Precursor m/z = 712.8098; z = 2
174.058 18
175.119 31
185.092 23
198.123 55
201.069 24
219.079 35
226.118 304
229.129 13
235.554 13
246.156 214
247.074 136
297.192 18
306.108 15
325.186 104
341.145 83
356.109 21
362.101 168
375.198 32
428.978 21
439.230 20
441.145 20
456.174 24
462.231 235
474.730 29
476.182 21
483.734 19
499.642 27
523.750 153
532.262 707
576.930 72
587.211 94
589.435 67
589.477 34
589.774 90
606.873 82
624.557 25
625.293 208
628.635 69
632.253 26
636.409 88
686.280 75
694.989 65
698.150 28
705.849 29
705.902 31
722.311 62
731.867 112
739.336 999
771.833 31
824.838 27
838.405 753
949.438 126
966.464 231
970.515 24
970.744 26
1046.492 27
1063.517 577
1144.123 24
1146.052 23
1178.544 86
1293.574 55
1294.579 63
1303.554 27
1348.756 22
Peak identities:
175.119	y1+ +R
246.156	y2+ +A
375.198	y3+ +E
462.231	y4+ +S
625.293	y5+ +Y
739.336	y6+ +N
838.405	y7+ +V
966.464	y8+ +Q
483.734	y8++
1063.517	y9+ +P
532.262	y9++
1178.544	y10+ +D
589.774	y10++
1293.574	y11+ +D
247.074	b2+ +MD
362.101	b3+ +D
587.211	b5+ +PQ
686.280	b6+ +V
229.129	y2-NH3+
722.311	y6-NH3+
949.438	y8-NH3+
474.730	y8-H2O++
1046.492	y9-NH3+
523.750	y9-NH3++
441.145	b4-H2O+
219.079	a2+
198.123	internal PQ-CO
226.118	internal PQ
325.186	internal PQV
341.145	internal DPQ
439.230	internal PQVN
456.174	internal DDPQ
1294.579	y11+ isotope
Likeliest peptide: MDDPQVNYSEAR (firm, 99%)
Theoretical neutral mass: 1423.6038 Da; Error: +0.9 ppm; Explained intensity: 84%; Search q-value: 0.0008; From protein: Elongation factor 1-alpha (SS50377_16931, V6LHU9); Location: 155-166

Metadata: The biological source of the sample is Spironucleus salmonicida. Sample conditions: extract: native anti-HA co-immunoprecipitation eluate. Cleaved with trypsin. The peptides were measured on Orbitrap Fusion Lumos.